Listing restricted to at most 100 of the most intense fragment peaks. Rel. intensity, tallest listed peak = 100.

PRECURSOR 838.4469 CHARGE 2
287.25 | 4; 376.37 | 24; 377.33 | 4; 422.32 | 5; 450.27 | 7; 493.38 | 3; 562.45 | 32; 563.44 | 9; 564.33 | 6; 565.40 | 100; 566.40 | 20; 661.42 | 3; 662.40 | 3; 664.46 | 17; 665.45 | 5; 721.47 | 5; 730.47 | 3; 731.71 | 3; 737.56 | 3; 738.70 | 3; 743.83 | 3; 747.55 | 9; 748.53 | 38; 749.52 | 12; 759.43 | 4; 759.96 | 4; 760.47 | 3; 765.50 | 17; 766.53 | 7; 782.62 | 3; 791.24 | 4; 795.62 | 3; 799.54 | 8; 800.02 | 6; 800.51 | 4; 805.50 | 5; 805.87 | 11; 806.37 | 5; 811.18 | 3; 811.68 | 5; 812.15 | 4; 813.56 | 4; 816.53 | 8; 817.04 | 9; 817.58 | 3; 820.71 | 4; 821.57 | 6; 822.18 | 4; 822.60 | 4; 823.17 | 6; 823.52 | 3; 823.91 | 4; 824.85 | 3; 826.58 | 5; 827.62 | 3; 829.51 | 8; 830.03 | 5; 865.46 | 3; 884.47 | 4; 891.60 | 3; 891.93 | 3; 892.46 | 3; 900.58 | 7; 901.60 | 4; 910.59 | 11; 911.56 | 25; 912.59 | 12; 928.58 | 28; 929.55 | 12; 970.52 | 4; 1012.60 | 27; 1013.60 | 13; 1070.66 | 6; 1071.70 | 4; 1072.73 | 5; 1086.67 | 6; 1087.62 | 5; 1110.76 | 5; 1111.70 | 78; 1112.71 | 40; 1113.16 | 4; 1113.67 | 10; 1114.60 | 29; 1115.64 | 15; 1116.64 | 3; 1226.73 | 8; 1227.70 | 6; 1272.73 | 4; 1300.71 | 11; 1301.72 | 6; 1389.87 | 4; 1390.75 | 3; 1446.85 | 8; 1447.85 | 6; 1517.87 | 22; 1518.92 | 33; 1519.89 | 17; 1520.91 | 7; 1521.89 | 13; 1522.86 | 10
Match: [+229.1629]-GYN[+0.9840]VTYWWK[+229.1629]
Reliability: near certain, 99%
Elemental formula: C77[13C]8H116N14[15N]2O19 | Theoretical neutral mass: 1674.8812 Da | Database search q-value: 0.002 | Protein: Neural cell adhesion molecule L1 (L1cam, P11627)
Interpreted peaks: 287.25: b1 | 376.37: y1 | 377.33: y1+i | 422.32: a2 | 450.27: b2 | 562.45: y2 | 563.44: y2+i | 565.40: b3 | 566.40: b3+i | 664.46: b4 | 665.45: b4+i | 730.47: y3-H2O | 747.55: b5-H2O | 748.53: y3 | 749.52: y3+i | 765.50: b5 | 766.53: b5+i | 900.58: a6 | 910.59: b6-H2O | 911.56: y4 | 912.59: y4+i | 928.58: b6 | 929.55: b6+i | 1012.60: y5 | 1013.60: y5+i | 1086.67: a7 | 1111.70: y6 | 1112.71: y6+i | 1114.60: b7 | 1115.64: b7+i | 1226.73: y7 | 1227.70: y7+i | 1272.73: a8 | 1300.71: b8 | 1301.72: b8+i | 1389.87: y8 | 1390.75: y8+i

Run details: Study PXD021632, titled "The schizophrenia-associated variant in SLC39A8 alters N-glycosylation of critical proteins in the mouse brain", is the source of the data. The biological source of the sample is Mus musculus. Cortex lysed in SDS, S-trap tryptic digestion, N-glycopeptide enrichment by HILIC and multi-lectin (ConA, WGA, RCA120), PNGase F deglycosylation, TMT 10-plex labelling, high-pH fractionation into 15 fractions, Orbitrap Fusion Lumos LC-MS/MS. The digest was prepared with trypsin. Recorded with CID fragmentation (instrument: Orbitrap Fusion Lumos). Fragments were measured at unit resolution, so match them within 0.5 m/z.